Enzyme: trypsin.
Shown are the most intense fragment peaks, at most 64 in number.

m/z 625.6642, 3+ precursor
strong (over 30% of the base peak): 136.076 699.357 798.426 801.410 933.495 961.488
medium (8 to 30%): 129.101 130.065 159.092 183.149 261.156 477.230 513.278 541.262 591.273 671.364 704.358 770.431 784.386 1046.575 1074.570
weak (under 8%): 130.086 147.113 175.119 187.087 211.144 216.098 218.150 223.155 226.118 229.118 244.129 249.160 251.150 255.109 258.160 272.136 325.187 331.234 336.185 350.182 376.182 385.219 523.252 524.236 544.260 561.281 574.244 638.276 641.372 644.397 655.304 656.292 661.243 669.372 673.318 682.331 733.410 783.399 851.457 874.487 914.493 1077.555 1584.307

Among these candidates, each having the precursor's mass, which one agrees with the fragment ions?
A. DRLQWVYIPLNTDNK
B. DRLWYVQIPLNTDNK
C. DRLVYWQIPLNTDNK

A (DRLQWVYIPLNTDNK). How many b and y ions does each candidate match? 17 for A, 12 for B and 12 for C.

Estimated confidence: confident
Annotation: 129.101 y1-H2O+ | 130.086 y1-NH3+ | 136.076 Imm-Y | 147.113 y1+ | 159.092 Imm-W | 183.149 IP-CO internal | 211.144 IP internal | 216.098 NT internal | 244.129 y2-NH3+ | 255.109 b2-NH3+ | 261.156 y2+ | 272.136 b2+ | 325.187 PLN internal | 350.182 b5++ | 376.182 y3+ | 385.219 b3+ | 477.230 y4+ | 513.278 b4+ | 541.262 PLNTD internal | 574.244 y5-NH3+ | 591.273 y5+ | 655.304 PLNTDN internal | 671.364 a5+ | 682.331 b5-NH3+ | 699.357 b5+ | 704.358 y6+ | 770.431 a6+ | 783.399 y7-H2O+ | 784.386 y7-NH3+ | 798.426 b6+ | 801.410 y7+ | 914.493 y8+ | 933.495 a7+ | 961.488 b7+ | 1046.575 a8+ | 1074.570 b8+ | 1077.555 y9+
Another precursor seems to contribute: HLFYHADTNKDGLLTEAEIIAK, charge 4, m/z 625.58; its peaks: 218.150 y2+ | 251.150 b2+ | 331.234 y3+ | 561.281 b4+ | 644.397 y6+ | 874.487 y8+